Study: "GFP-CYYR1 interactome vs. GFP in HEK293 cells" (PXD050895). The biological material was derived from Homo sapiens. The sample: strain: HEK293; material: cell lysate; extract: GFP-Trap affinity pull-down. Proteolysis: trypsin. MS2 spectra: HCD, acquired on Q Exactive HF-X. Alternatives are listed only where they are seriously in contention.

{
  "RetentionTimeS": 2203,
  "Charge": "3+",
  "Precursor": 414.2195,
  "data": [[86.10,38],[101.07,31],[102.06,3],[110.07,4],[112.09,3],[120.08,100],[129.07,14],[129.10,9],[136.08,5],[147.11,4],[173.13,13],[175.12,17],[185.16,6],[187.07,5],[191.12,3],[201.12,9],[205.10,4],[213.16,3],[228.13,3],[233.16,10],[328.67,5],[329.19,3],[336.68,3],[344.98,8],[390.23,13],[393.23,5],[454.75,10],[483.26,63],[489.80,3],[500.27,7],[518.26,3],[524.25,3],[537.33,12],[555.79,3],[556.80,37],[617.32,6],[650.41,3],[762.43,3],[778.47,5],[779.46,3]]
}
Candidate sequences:
1. GAFGEATLYRR (very strong, 99%)
PTMs: none; Molecular formula: C55H85N17O16; Bond coverage: 5 of 10; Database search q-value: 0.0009; Protein: Serine/threonine-protein kinase Nek9 (NEK9, Q8TD19)
Fragment assignments: {"L/I immonium": 86.10, "a2": 101.07, "E immonium": 102.06, "R-NH3 immonium": 112.09, "F immonium": 120.08, "b2": 129.07, "Y immonium": 136.08, "y1": 175.12, "internal GE": 187.07, "internal FG": 205.10, "y6²⁺": 390.23, "y7²⁺": 454.75, "y8²⁺": 483.26, "y9²⁺": 556.80, "y6-NH3": 762.43}